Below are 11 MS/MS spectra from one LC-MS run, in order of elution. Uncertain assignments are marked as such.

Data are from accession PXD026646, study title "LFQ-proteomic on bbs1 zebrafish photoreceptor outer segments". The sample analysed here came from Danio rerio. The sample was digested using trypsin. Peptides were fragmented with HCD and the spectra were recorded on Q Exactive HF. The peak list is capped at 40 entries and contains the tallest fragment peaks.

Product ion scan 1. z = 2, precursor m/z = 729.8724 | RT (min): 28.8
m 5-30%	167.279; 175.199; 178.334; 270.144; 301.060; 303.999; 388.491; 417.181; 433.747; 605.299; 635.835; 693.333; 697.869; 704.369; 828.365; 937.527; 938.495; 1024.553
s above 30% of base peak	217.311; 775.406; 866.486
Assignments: y8 = 866.49, y8++ = 433.75, y9 = 937.53, y10 = 1024.55, y12++ = 635.84, b3-H2O = 270.14, b4-H2O = 417.18
Plausible peptides:
  STVM(+15.99)SAPHSSLAVR - 90%

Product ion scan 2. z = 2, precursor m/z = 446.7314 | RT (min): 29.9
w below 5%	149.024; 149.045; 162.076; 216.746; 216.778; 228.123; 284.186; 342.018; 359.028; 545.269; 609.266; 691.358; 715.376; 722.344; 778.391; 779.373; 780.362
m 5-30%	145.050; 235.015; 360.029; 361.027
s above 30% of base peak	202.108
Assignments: y5 = 609.27, y6 = 722.34, y7 = 779.37, y5-CH4SO = 545.27, y7-CH4SO = 715.38
Plausible peptides:
  LGLSEM(+15.99)AR - 90%

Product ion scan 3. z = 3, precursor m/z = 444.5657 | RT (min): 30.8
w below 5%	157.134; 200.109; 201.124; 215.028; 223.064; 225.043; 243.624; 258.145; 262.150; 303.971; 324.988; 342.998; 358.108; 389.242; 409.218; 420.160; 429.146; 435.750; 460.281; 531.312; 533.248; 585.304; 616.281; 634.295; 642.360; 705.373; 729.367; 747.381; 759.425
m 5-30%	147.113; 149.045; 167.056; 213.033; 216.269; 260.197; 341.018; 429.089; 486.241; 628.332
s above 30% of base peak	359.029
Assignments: y2 = 262.15, y3++ = 200.11, y4 = 486.24, y4++ = 243.62, y5 = 585.30, b4 = 420.16, b5 = 533.25, b6 = 634.30, b7 = 747.38, b6-H2O = 616.28, b7-H2O = 729.37
Plausible peptides:
  (-17.03)-QGNHITLVSHSR - 90%

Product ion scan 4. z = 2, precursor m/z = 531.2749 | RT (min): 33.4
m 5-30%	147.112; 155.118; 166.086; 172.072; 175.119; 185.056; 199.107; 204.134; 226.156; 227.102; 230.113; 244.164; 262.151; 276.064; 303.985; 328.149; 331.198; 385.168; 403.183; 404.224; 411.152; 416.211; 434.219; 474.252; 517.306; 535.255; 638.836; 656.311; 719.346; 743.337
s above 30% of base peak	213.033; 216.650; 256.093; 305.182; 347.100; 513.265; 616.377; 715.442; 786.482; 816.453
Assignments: y1 = 175.12, y3 = 404.22, y4 = 517.31, y5 = 616.38, y6 = 715.44, y7 = 786.48, b2 = 276.06, b3 = 347.10
Plausible peptides:
  DC(+57.02)AVVITQR - 99%

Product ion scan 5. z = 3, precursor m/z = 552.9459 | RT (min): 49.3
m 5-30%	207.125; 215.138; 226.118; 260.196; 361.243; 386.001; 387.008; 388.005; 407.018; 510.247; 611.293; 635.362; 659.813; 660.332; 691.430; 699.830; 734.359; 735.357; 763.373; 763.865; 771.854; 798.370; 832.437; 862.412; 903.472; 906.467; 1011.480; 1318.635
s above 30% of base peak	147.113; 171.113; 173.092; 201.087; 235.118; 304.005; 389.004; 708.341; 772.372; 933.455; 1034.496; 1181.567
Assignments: y1 = 147.11, y2 = 260.20, y3 = 361.24, y6 = 734.36, y7 = 862.41, y8 = 933.46, y9 = 1034.50, y10 = 1181.57, y11 = 1318.64, y11++ = 659.81, y12++ = 708.34, y14++ = 772.37, b2 = 171.11, y12-NH3++ = 699.83, y13-NH3++ = 735.36, y14-H2O++ = 763.37, y14-NH3++ = 763.87, internal-TA = 173.09, internal-PH-CO = 207.13, internal-TL = 215.14, internal-GAP = 226.12, internal-PH = 235.12
Plausible peptides:
  IGAPHFTAQDEETLK - 99%

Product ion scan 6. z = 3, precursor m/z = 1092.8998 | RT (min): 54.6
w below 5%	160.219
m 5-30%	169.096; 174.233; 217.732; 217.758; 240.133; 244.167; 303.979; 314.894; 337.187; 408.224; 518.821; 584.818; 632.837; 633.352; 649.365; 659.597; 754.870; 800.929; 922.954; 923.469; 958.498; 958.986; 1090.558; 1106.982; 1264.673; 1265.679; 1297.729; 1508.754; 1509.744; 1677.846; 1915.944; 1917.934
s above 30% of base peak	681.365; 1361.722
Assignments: y2 = 244.17, y13 = 1264.67, y13++ = 632.84, y14 = 1361.72, y14++ = 681.37, y17++ = 800.93, b12 = 1090.56, b16 = 1508.75, b16++ = 754.87, b20++ = 922.95, b21 = 1915.94, b21++ = 958.50, y14-CH4SO = 1297.73, y14-CH4SO++ = 649.37, internal-PA = 169.10, internal-APA = 240.13, internal-PAPA = 337.19, internal-PAPAA = 408.22, y13 M+1 = 1265.68
Plausible peptides:
  SRPSPAPASAPAPSYAPAPAAPPPM(+15.99)AVAPAAAQPK - 60%

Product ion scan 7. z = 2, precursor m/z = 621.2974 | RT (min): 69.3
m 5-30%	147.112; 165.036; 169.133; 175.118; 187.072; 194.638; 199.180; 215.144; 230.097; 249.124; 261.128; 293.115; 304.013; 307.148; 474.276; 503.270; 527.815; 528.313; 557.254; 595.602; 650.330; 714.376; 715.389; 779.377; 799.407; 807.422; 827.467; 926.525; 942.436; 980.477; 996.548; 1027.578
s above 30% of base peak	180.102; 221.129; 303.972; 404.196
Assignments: y1 = 147.11, y2 = 307.15, y3 = 404.20, y4 = 503.27, y5 = 650.33, y6 = 779.38, y7 = 942.44, b2 = 187.07
Plausible peptides:
  EGLYEFVPC(+57.02)K - 99%

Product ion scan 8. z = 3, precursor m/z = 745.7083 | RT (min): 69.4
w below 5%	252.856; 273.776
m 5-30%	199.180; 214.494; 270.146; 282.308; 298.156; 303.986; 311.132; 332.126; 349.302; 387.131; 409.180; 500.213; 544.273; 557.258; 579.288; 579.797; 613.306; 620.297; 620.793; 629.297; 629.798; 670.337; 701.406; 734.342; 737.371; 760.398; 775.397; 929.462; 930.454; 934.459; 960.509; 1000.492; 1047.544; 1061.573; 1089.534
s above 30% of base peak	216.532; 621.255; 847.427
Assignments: y3 = 409.18, y5 = 621.26, y5++ = 311.13, y6 = 734.34, y7 = 847.43, y8 = 960.51, y9 = 1061.57, b8 = 929.46, b9 = 1000.49, b10++ = 544.27, y5-CH4SO = 557.26, b12-H2O++ = 629.30, b12-NH3++ = 629.80
Plausible peptides:
  LKDEDTNLASSTLLIPDM(+15.99)DK - 90%

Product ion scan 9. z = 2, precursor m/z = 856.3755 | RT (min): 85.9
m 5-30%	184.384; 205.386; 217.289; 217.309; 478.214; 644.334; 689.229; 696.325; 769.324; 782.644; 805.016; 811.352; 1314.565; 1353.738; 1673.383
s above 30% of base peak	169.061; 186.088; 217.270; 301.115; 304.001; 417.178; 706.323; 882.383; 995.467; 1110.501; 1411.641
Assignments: y4 = 478.21, y6 = 696.33, y7 = 811.35, y8 = 882.38, y9 = 995.47, y10 = 1110.50, y13 = 1411.64, y13++ = 706.32, b2 = 186.09, b3 = 301.12, b2-NH3 = 169.06, internal-DPGF = 417.18
Plausible peptides:
  NADPGFDLADAFESDK - 99%

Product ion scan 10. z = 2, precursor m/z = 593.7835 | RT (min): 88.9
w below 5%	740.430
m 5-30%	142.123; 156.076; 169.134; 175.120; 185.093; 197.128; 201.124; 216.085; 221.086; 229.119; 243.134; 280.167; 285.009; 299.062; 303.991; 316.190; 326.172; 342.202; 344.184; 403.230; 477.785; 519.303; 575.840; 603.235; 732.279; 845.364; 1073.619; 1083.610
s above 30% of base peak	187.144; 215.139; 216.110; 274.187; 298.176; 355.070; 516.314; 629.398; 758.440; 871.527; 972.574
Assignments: y1 = 156.08, y5 = 603.24, y6 = 732.28, y7 = 845.36, b2 = 229.12, b3 = 342.20, a2 = 201.12
Plausible peptides:
  DLIIEMMANH - 90%
Likely co-fragmented peptide: LTTLELLEVR, 2+, precursor 593.86. Ions: y1 = 175.12, b2 = 215.14, y2 = 274.19, y3 = 403.23, y4 = 516.31, y5 = 629.40, y6 = 758.44, y7 = 871.53, y8 = 972.57, y9 = 1073.62

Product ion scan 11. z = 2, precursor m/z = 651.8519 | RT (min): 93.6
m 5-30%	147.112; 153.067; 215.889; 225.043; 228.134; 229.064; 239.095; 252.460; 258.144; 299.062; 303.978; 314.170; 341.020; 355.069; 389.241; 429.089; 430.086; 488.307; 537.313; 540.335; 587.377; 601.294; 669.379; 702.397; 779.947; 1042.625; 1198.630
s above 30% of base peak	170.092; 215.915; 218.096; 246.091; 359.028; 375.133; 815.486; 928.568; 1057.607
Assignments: y1 = 147.11, y3 = 389.24, y4 = 488.31, y5 = 587.38, y6 = 702.40, y7 = 815.49, y8 = 928.57, y9 = 1057.61, b2 = 246.09, b3 = 375.13, b5 = 601.29, y2-H2O = 258.14, b2-NH3 = 229.06, a2 = 218.10, internal-DVV = 314.17
Plausible peptides:
  NMELLDVVIEK - 99%